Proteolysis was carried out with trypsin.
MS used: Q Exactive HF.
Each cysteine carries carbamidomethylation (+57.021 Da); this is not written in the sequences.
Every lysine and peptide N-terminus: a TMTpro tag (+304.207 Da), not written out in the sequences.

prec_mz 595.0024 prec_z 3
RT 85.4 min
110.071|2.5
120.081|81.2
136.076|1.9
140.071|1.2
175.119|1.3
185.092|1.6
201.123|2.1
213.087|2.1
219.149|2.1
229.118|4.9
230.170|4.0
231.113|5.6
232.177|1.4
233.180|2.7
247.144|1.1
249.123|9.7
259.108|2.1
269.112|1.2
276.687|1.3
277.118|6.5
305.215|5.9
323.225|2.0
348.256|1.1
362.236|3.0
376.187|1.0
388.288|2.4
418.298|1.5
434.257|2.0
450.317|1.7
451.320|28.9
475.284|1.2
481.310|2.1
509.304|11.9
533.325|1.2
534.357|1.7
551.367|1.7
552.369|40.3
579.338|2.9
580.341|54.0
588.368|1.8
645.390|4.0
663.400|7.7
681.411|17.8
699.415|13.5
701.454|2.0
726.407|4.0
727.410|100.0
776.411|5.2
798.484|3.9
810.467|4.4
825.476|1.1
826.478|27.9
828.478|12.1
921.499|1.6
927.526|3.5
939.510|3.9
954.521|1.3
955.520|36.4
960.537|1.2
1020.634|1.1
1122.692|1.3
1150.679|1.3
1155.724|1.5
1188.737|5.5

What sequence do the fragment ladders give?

For precursor m/z 595.0024 and charge 3+: neutral mass 1781.985 Da.

y-ion ladder, read starting at the C-terminus, from H2O plus a proton (19.018):
y1 451.320: +432.302 = K(+304.21)
y2 552.369: +101.049 = T
y3 681.411: +129.042 = E
y4 828.478: +147.067 = F
From the end of the y ladder to the whole peptide (MH+): 954.51 = a stretch that the mass alone does not identify

For the b series, read from the N-terminus and start from a proton (1.007):
b1 362.236: +361.229 = G with the terminal +304.21
b2 509.304: +147.068 = F
b3 580.341: +71.037 = A
b4 727.410: +147.069 = F
b5 826.478: +99.068 = V
b6 955.520: +129.042 = E

GFAFVEFETK, calculated mass 1781.985 Da, is the peptide that was matched.

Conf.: 99%
Identified fragments: 120.081 -> immonium F, 201.123 -> VE-CO internal, 219.149 -> FV-CO internal, 229.118 -> VE internal, 247.144 -> FV internal, 249.123 -> EF-CO internal, 259.108 -> EF-H2O internal, 276.687 -> y2²⁺, 277.118 -> EF internal, 305.215 -> tag ion, 362.236 -> b1, 376.187 -> FVE internal, 451.320 -> y1, 481.310 -> a2, 509.304 -> b2, 534.357 -> y2-H2O, 552.369 -> y2, 580.341 -> b3, 663.400 -> y3-H2O, 681.411 -> y3, 699.415 -> a4, 727.410 -> b4, 798.484 -> a5, 810.467 -> y4-H2O, 826.478 -> b5, 828.478 -> y4, 927.526 -> a6, 939.510 -> y5-H2O, 955.520 -> b6